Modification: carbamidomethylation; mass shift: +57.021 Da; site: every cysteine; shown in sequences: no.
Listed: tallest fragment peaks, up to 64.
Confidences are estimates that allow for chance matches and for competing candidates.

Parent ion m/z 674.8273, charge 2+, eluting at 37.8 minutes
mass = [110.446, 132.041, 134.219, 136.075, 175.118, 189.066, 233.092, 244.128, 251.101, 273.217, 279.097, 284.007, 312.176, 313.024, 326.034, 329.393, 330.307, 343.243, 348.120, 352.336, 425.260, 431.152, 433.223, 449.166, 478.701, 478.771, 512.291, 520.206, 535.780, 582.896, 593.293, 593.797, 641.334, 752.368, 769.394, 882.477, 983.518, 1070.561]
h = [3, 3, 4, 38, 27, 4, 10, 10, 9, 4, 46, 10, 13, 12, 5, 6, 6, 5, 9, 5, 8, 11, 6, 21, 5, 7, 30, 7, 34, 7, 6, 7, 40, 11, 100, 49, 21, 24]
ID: YN(deam)STIQESLHR
Assignment confidence: confident
Mods: deamidation on N2
Molecular formula: C57H89N17O21
Theoretical neutral mass: 1347.6419 Da
Precursor error: -1.4 ppm
Source protein: Transmembrane protease serine 13 (TMPRSS13, Q9BYE2)
Position in protein: 291-301
Precursor neutral mass: 1347.640 Da
Residues the ladder does not order: none
Identified fragments:
175.118,y1+
312.176,y2+
425.260,y3+
512.291,y4+
641.334,y5+
769.394,y6+
882.477,y7+
983.518,y8+
1070.561,y9+
535.780,y9++
593.293,y10++
279.097,b2+
752.368,y6-NH3+
433.223,y7-NH3++
348.120,b3-H2O+
449.166,b4-H2O+
251.101,a2+
136.075,imm Y
593.797,y10++ iso1

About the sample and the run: Species of origin: Homo sapiens. The protease here was trypsin. Frag. method: HCD.